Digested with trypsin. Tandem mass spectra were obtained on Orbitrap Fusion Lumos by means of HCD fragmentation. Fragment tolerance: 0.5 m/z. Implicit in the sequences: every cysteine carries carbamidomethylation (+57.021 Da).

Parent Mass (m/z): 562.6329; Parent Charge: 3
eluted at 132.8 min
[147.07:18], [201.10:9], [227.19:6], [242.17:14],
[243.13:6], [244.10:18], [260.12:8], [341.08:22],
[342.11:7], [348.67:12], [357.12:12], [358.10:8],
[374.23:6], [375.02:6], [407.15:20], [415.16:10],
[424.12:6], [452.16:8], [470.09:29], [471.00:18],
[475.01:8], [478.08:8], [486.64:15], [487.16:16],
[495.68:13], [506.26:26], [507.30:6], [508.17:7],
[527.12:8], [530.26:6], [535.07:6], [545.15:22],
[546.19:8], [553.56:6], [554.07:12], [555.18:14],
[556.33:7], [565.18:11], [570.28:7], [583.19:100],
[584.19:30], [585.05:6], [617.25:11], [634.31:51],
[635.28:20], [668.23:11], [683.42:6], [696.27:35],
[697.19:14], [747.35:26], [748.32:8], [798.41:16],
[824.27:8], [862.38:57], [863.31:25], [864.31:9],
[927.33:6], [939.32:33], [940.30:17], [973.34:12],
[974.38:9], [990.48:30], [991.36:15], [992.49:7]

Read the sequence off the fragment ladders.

From precursor m/z 562.6329 and charge 3+, the neutral mass comes to 1684.877 Da.

y series, read from the C-terminus, starting from water plus a proton (19.018):
y1 147.07: +128.05 = K/Q
y2 260.12: +113.05 = L/I
y3 407.15: +147.03 = maybe F, or M(+15.99)
y4 506.26: +99.11 = V
y5 634.31: +128.05 = K/Q
y6 747.35: +113.04 = L/I
y7 862.38: +115.03 = D
y8 990.48: +128.10 = K/Q
End of the y ladder to MH+: 695.40 = residues left unassigned

b ions read from the N-terminal end; the starting point is a proton (1.007):
b 341.08: +340.07 = residues left unassigned
b 470.09: +129.01 = E
b 583.19: +113.10 = L/I
b 696.27: +113.08 = L/I
b 824.27: +128.00 = K/Q
b 939.32: +115.05 = D

The steps fix [340.07]ELL(K/Q)DL(K/Q)V[147.03]L(K/Q), where a mass stands for residues that they leave open. Read L as L or I.

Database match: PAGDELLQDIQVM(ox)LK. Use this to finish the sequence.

PAGD accounts for the 340.07 gap (calc. 340.138).
M(ox) accounts for the 147.03 gap (calc. 147.035).
Calculated mass 1684.871 Da; observed 1684.877 Da.

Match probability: 99%
Explained peaks:
ion	m/z
b6	583.19
y7	862.38
y5	634.31
b7	696.27
b9	939.32
b6 13C	584.19
y8	990.48
b5	470.09
y4	506.26
y6	747.35
y7 13C	863.31
b4	341.08
y3	407.15
y5 13C	635.28
y1	147.07
b9 13C	940.30
y8-H2O²⁺	486.64
y8 13C	991.36
a6	555.18
y2-H2O	242.17
b7 13C	697.19
y8²⁺	495.68
b7²⁺	348.67
b6-H2O	565.18
y5-NH3	617.25
b5-H2O	452.16
b8	824.27
y2	260.12
y6 13C	748.32
y6²⁺	374.23
y4 13C	507.30